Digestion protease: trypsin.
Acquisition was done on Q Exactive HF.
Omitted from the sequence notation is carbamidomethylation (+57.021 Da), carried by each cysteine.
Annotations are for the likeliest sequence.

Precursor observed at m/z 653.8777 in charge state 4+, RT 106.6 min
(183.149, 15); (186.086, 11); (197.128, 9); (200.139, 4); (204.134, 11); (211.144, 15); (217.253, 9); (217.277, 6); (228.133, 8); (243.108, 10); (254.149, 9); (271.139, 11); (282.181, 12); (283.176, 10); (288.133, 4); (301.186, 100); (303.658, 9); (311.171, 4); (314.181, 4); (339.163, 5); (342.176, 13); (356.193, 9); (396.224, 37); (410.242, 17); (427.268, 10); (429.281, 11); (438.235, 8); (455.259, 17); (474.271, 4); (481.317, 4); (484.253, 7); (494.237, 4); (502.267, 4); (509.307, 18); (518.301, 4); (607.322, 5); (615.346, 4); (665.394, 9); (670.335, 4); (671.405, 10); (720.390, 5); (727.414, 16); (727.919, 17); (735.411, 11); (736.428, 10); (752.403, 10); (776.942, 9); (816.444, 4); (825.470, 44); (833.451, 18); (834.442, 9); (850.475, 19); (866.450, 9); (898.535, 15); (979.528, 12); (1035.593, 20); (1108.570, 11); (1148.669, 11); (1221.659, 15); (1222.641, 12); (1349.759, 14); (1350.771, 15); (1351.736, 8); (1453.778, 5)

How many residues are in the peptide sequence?
It contains 25 residues.

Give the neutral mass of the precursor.
Neutral mass = 4 × (m/z − 1.00728) = 2611.482 Da.

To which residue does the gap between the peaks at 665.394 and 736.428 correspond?
The match is alanine (A): gap 71.034, residue mass 71.037.

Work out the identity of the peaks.
301.186 [y3], 825.470 [y15^2], 396.224 [NALP internal], 1035.593 [y9], 850.475 [b9], 833.451 [b9-NH3], 509.307 [PLANI internal], 727.919 [y13^2+i], 455.259 [b5], 727.414 [y13^2], 211.144 [LP internal], 898.535 [y8], 183.149 [LP-CO internal], 342.176 [b4], 282.181 [ALP internal], 204.134 [y2], 429.281 [y4], 271.139 [b3], 186.086 [NA internal], 1148.669 [y10], 283.176 [y3-H2O], 736.428 [b8], 427.268 [a5], 243.108 [GNA internal], 671.405 [y6], 254.149 [PVG internal], 356.193 [GNAL internal], 776.942 [y14^2], 665.394 [b7], 197.128 [PV internal], 438.235 [b5-NH3], 228.133 [NI internal], 615.346 [PVGTFI internal], 200.139 [NI-CO internal], 494.237 [HNIE internal], 502.267 [PVGTF internal], 314.181 [a4], 518.301 [y9^2]

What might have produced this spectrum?
VGNALPLANIPVGTFIHNIELKPGK
Match probability: 99%

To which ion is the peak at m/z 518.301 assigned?
Ion y9^2 is the peak at m/z 518.301: the last 9 residues (HNIELKPGK), charge 2+.